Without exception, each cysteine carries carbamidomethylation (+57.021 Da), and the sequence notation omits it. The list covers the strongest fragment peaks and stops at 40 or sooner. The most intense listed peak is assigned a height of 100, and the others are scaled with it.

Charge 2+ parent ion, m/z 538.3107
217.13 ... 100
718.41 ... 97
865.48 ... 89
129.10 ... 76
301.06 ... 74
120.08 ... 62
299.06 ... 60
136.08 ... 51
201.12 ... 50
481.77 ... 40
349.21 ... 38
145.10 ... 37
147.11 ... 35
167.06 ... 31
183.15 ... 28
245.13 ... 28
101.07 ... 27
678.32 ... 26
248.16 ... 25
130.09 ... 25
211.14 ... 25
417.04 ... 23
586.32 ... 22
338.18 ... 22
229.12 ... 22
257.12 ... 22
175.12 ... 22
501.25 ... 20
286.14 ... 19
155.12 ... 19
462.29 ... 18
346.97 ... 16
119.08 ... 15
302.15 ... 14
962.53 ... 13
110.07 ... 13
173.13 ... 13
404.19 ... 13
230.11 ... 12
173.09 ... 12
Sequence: IPFGAQITTK, almost certain
Modifications: none; Molecular formula: C50H82N12O14; Precursor error: -0.5 ppm; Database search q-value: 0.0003; Precursor neutral mass: 1074.607 Da; Order not fixed by the main ion series: G4-Q6
What each peak is: y7 (718.41) | y8 (865.48) | y1-H2O (129.10) | immonium F (120.08) | y9++ (481.77) | y3 (349.21) | y1 (147.11) | a2 (183.15) | immonium Q (101.07) | y2 (248.16) | y1-NH3 (130.09) | b2 (211.14) | internal-GAQ (257.12) | internal-PFGAQ (501.25) | y4 (462.29) | internal-PFG (302.15) | y9 (962.53) | internal-FGAQ (404.19)

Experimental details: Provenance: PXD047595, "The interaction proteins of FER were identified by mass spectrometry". This sample is of Arabidopsis thaliana origin. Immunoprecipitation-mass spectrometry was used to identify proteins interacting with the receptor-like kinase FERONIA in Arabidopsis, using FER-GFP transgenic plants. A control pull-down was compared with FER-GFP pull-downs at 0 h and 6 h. Conditions of this sample: genotype: FER-GFP transgenic; treatment: FER-GFP pull-down. The peptides come from proteins digested with trypsin. The spectra come from Q Exactive Plus, and fragmentation was by HCD.